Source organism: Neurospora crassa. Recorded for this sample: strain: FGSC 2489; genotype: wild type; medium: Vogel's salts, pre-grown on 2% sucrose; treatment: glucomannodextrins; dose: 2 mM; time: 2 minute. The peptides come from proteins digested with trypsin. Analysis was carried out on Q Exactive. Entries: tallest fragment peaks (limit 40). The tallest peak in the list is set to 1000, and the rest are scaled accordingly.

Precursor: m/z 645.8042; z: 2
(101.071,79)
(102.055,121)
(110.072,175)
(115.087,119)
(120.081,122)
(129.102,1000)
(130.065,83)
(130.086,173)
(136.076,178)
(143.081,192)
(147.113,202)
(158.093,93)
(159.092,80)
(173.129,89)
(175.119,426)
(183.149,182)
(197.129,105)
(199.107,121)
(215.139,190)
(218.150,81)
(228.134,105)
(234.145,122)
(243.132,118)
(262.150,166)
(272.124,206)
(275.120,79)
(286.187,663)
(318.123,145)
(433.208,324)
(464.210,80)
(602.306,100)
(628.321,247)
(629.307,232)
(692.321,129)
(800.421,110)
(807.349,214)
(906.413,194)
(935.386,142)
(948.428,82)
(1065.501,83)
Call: ELLGGNAGDSDSR (prob. 0.70)
Annotation: 175.119 (y1), 262.150 (y2), 464.210 (y4), 935.386 (y10), 243.132 (b2), 158.093 (y1-NH3), 102.055 (a1), 215.139 (a2)